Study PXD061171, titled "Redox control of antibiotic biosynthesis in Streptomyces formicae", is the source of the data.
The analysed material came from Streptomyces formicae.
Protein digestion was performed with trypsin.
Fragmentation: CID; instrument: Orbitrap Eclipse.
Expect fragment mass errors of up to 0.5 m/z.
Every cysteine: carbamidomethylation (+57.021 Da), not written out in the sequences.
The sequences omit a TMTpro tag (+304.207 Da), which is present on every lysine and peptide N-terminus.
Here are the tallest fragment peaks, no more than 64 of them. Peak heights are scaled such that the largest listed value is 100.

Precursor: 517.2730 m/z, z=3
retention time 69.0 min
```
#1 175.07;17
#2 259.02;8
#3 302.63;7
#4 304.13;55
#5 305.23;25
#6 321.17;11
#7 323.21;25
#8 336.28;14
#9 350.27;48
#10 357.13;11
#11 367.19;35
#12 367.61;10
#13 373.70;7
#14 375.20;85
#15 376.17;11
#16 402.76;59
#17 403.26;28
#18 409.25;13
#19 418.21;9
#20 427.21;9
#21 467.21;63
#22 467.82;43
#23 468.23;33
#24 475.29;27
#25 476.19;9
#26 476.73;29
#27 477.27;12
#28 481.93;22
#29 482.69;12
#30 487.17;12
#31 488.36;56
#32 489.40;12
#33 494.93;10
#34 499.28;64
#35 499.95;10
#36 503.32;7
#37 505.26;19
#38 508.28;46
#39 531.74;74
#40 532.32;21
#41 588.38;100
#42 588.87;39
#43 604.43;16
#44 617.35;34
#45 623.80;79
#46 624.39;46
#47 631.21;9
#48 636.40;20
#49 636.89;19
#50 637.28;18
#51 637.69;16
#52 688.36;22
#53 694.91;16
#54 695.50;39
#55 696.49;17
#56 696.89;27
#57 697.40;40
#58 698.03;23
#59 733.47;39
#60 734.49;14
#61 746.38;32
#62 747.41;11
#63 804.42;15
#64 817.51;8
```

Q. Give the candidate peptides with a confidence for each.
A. AVEEAEELAER [high, 99%]

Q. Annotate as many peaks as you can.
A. 175.07 (y1) | 304.13 (y2) | 375.20 (y3) | 488.36 (y4) | 617.35 (y5) | 746.38 (y6) | 373.70 (y6^2+) | 817.51 (y7) | 409.25 (y7^2+) | 475.29 (b2) | 604.43 (b3) | 302.63 (b3^2+) | 733.47 (b4) | 804.42 (b5) | 402.76 (b5^2+) | 467.21 (b6^2+) | 531.74 (b7^2+) | 623.80 (b9^2+) | 688.36 (b10^2+) | 476.19 (b2 13C) | 489.40 (y4 13C) | 734.49 (b4 13C) | 747.41 (y6 13C)